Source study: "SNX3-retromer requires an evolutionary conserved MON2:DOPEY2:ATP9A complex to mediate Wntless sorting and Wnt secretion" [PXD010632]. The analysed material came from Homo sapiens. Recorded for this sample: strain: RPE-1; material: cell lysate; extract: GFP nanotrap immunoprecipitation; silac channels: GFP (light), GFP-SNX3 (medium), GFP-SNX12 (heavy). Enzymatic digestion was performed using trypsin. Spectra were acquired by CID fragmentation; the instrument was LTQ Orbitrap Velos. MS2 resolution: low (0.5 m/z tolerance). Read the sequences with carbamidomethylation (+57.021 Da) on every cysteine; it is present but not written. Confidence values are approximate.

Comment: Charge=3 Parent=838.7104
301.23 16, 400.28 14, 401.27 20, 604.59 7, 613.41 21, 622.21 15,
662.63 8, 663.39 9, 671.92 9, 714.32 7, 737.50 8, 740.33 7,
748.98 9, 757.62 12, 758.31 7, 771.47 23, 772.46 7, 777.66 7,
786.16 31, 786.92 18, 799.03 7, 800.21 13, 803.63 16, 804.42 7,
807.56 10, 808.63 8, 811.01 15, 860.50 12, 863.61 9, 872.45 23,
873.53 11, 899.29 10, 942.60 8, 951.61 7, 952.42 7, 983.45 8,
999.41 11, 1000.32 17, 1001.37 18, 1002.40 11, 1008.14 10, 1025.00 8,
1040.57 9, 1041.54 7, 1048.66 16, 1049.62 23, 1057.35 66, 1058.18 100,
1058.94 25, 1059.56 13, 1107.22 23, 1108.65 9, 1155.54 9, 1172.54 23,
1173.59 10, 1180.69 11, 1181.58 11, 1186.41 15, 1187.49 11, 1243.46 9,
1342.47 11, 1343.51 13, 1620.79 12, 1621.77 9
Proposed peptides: {"HTQENCETWGVNGETGTLVDMK[Label:13C(6)15N(2)]": "99%"}
Molecular formula: C97[13C]6H160N28[15N]2O39S2
Bond coverage: 12 of 21
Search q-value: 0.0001
Source protein: T-complex protein 1 subunit gamma (CCT3, P49368)
Position in protein: 470-491
Order not fixed by the main ion series: H1-E7, N12-G13, E14-T15, D20-M21
Peak annotations: 401.27 is y3, 613.41 is y5, 714.32 is y6, 771.47 is y7, 1001.37 is y9, 1172.54 is y11, 758.31 is y14(2+), 899.29 is b7, 1000.32 is b8, 1186.41 is b9, 1243.46 is b10, 622.21 is b10(2+), 1342.47 is b11, 671.92 is b11(2+), 951.61 is b17(2+), 1008.14 is b18(2+), 1057.35 is b19(2+), 1180.69 is b21(2+), 1040.57 is y10-H2O, 1155.54 is y11-NH3, 662.63 is b11-H2O(2+), 942.60 is b17-H2O(2+), 1048.66 is b19-H2O(2+), 872.45 is y8 or b15(2+), 772.46 is y7 iso1, 1002.40 is y9 iso1, 1173.59 is y11 iso1, 1187.49 is b9 iso1